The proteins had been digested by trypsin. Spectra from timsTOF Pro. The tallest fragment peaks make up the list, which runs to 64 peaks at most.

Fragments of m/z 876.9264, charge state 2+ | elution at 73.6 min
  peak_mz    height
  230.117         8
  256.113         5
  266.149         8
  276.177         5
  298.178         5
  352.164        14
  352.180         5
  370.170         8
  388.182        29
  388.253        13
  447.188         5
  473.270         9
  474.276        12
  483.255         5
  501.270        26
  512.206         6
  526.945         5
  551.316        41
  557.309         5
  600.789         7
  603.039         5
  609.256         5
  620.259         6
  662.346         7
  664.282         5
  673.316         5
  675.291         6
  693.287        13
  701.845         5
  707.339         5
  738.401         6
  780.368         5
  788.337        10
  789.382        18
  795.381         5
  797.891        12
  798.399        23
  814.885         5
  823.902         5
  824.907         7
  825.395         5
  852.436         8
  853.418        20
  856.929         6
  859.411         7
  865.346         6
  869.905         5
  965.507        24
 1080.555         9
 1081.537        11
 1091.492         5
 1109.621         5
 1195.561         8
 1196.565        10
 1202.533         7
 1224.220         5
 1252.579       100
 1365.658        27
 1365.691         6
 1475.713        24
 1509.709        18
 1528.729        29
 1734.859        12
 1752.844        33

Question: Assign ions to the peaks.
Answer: y10 (1252.579), y4 (551.316), parent (1752.844), b4 (388.182), y11 (1365.658), b5 (501.270), y7 (965.507), y12-H2O (1475.713), y13(2+) isotope (798.399), y13-NH3(2+) (789.382), y3 (388.253), y13(2+) (797.891), y9 isotope (1196.565), b8 (788.337), a5 (473.270), y6 (852.436), b4-H2O (370.170), y9 (1195.561), b11 (1202.533), y7(2+) (483.255), b7 (673.316)

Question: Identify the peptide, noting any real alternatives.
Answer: ASTQIGDDIDWYLQK, probability 0.99

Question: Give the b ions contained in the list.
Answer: b4, b5, b7, b8 and b11.

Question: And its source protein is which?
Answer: Ig-like domain-containing protein (A0A8D0D6Z4, Sander lucioperca), residues 46 to 60.

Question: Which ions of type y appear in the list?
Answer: y3, y4, y6, y7, y9, y10, y11 and y13.

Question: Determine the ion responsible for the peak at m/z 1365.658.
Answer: The ion at m/z 1365.658 is y11, corresponding to the last 11 residues (IGDDIDWYLQK), charge 1+.